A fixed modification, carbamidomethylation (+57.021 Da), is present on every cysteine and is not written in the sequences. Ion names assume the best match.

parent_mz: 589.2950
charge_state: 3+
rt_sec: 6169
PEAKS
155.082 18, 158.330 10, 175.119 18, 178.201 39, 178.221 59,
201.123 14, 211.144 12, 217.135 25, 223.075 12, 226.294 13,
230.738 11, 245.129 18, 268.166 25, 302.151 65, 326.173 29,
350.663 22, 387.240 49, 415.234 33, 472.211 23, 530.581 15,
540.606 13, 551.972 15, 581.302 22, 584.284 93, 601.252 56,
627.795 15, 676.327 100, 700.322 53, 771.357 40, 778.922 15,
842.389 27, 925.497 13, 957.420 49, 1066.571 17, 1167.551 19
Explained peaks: 175.12 -> y(1)+ +R, 472.21 -> y(3)+ +CH, 601.25 -> y(4)+ +E, 700.32 -> y(5)+ +V, 350.66 -> y(5)++, 771.36 -> y(6)+ +A, 842.39 -> y(7)+ +A, 957.42 -> y(8)+ +D, 1167.55 -> y(10)+ +PL, 584.28 -> y(10)++, 627.80 -> y(11)++ +S, 676.33 -> y(12)++ +P, 245.13 -> b(2)+ +FP, 302.15 -> b(3)+ +G, 415.23 -> b(4)+ +I, 581.30 -> b(6)-H2O+, 217.14 -> a(2)+, 387.24 -> a(4)+, 155.08 -> internal PG, 211.14 -> internal IP, 268.17 -> internal PGI, 326.17 -> internal PLD
Interpretation: FPGIPSPLDAAVECHR (confidence 99%)
PTMs: only the fixed ones | Precursor error: +0.8 ppm | Matched intensity: 77% | Bonds covered: 12 of 15 | Observed mass: 1764.863 Da | Order not fixed by the main ion series: F1-P2, P7-L8, C14-H15

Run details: The sample was taken from Macaca mulatta. The sample: material: depleted plasma; health: cortical injury of primary motor cortex; time: 14 days after injury (before second infusion). Digestion enzyme: trypsin. These are HCD spectra acquired on Orbitrap Fusion Lumos.